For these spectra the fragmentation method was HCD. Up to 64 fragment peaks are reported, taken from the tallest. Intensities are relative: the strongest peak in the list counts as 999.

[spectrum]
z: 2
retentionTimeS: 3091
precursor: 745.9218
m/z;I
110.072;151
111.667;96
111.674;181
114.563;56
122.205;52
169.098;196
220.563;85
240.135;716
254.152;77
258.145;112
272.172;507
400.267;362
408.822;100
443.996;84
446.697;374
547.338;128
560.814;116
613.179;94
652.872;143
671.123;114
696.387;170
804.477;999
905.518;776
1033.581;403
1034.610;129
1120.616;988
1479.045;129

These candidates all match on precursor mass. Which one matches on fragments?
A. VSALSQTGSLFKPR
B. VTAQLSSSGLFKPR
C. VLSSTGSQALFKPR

A, which is VSALSQTGSLFKPR.

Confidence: 0.99
Identified fragments: y7+ = 804.477, y10+ = 1120.616, y8+ = 905.518, b3-H2O+ = 240.135, y2+ = 272.172, y9+ = 1033.581, y3+ = 400.267, b2-H2O+ = 169.098, y13++ = 696.387, y12++ = 652.872, y4+ = 547.338, y10++ = 560.814, b3+ = 258.145